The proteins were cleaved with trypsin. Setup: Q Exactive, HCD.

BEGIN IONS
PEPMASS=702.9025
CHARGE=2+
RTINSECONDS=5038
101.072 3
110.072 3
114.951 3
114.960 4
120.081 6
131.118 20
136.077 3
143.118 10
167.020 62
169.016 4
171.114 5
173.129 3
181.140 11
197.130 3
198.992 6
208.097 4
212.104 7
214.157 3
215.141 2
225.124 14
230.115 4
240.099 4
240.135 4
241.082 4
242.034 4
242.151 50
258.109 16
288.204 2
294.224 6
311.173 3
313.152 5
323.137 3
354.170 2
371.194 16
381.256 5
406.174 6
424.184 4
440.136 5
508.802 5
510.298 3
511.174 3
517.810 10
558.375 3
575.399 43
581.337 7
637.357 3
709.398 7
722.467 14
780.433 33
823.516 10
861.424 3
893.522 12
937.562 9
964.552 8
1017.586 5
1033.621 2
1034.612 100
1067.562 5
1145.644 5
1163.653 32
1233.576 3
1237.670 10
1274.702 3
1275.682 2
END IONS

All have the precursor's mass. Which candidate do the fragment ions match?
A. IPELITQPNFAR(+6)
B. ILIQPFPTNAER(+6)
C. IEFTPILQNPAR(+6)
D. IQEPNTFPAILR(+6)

Option D. Counting the matched b and y ions gives 1 for A, 1 for B, 1 for C and 11 for D.

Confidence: 99%
Identified fragments:
- y1, 181.14
- y2, 294.22
- y5, 575.40
- y6, 722.47
- y7, 823.52
- y8, 937.56
- y9, 1034.61
- y9++, 517.81
- y10, 1163.65
- b2, 242.15
- b3, 371.19
- y5-NH3, 558.38
- y9-NH3, 1017.59
- y9-H2O++, 508.80
- y10-H2O, 1145.64
- y11-H2O++, 637.36
- b2-NH3, 225.12
- b3-NH3, 354.17
- a2, 214.16
- internal PN, 212.10
- internal QE-CO, 230.12
- internal QE-H2O, 240.10
- internal QE, 258.11
- internal PNT, 313.15
- imm. Q, 101.07
- imm. F, 120.08